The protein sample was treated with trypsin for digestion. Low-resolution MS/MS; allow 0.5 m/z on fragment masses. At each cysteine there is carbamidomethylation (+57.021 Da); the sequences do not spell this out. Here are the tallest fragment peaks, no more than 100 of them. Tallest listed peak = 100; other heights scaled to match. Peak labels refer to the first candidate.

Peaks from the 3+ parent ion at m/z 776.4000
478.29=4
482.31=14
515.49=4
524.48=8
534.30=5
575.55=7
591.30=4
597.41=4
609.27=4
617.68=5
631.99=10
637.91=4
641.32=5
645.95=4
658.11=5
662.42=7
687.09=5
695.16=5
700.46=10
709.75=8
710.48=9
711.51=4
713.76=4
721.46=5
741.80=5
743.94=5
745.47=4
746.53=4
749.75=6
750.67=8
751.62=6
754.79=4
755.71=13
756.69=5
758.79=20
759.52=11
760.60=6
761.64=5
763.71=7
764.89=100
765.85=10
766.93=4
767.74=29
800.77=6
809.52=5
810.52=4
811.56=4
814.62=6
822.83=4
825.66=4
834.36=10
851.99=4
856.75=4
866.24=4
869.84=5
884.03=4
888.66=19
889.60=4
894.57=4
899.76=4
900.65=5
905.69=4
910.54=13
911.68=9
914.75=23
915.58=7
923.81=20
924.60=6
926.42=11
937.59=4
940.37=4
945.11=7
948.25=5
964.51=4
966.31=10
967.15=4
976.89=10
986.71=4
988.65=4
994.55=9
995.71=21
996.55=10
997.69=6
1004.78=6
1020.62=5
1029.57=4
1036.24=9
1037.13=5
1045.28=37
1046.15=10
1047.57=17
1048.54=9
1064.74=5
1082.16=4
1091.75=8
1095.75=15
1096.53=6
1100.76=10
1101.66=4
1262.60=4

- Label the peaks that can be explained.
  {"y4": 482.31, "y5": 597.41, "y6": 710.48, "y8": 910.54, "y14^2+": 758.79, "y16^2+": 888.66, "y18^2+": 995.71, "y19^2+": 1045.28, "y20^2+": 1095.75, "b7": 811.56, "b13^2+": 709.75, "b17^2+": 923.81, "y19-H2O^2+": 1036.24, "b12-H2O^2+": 631.99, "b13-H2O^2+": 700.46, "b17-H2O^2+": 914.75, "y9 or b19^2+": 1047.57, "y6 iso1": 711.51, "y8 iso1": 911.68}

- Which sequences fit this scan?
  {"HTVTIMQGANNIHTVLDFTSK": 0.99}

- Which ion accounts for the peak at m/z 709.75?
  The peak at m/z 709.75 is b13^2+: the first 13 residues (HTVTIMQGANNIH), charge 2+.

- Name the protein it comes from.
  Lethal(2) giant larvae-like protein 1 (CGI_10007347, K1PU46), residues 834 to 854; it is shared, with other genes numbering 1.

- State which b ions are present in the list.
  b7, b13 and b17.

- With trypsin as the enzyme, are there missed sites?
  It has none.